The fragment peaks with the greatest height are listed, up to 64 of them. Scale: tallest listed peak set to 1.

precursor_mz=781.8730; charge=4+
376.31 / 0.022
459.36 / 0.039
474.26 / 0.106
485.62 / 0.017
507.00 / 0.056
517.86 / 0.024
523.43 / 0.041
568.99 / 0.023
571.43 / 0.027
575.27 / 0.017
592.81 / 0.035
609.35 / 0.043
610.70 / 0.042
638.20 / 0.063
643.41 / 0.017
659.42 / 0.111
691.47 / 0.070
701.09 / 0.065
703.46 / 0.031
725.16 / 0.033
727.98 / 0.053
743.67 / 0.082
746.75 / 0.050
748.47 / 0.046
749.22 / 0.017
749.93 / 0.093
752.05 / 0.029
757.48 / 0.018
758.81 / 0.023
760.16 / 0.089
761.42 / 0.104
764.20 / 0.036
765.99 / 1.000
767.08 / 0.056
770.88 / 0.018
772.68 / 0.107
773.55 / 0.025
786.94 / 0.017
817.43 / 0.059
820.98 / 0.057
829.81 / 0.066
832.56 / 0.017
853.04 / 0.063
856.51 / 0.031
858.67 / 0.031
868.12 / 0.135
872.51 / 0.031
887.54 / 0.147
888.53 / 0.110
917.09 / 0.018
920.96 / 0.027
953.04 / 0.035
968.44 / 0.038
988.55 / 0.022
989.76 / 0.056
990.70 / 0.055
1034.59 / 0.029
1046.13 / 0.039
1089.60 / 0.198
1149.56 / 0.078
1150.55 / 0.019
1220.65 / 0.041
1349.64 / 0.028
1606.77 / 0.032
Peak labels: 887.54 (b5), 868.12 (b18+++), 659.42 (y13+++), 772.68 (b4), 760.16 (y8++), 743.67 (b15+++), 1149.56 (b7), 691.47 (y7++), 853.04 (y10++), 638.20 (y3), 817.43 (y9++), 609.35 (b3), 1220.65 (b8), 523.43 (y2), 1046.13 (y14++), 953.04 (y12++), 1606.77 (b12), 872.51 (b13++), 1034.59 (b6), 1349.64 (b9), 773.55 (b4 isotope), 988.55 (y13++), 376.31 (y1), 1150.55 (b7 isotope)
Leading candidate: [TMT6plex]-DTYYDFDAEAADHK[TMT6plex]QEEDM[Oxidation]K[TMT6plex]
Estimated confidence: high, 99%
PTMs: a TMT 6/10/11-plex tag on the N-terminus, a TMT 6/10/11-plex tag on K14, oxidation on M19 and a TMT 6/10/11-plex tag on K20
Calculated monoisotopic mass: 3123.4588 Da
Error: +1.3 ppm
Explained intensity: 34%
Bond coverage: 15 of 19
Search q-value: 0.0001
Taxon: Homo sapiens
Measured neutral mass: 3123.463 Da
Stretches of unproven order: D1-Y3, K14-Q15

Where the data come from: Taxonomy: Homo sapiens. Sample details: run type: fraction series; strain: Jurkat; material: cells; health: T-cell acute lymphoblastic leukemia cell line; time: 4 hours; tmt channels: vehicle (DMSO) x3, ALV1 1 µM, ALV2 1 µM; fraction: 14. enzyme=trypsin. Acquisition details: instrument Orbitrap Fusion Lumos, fragmentation CID. The fragment scans are low resolution (about ±0.5 m/z).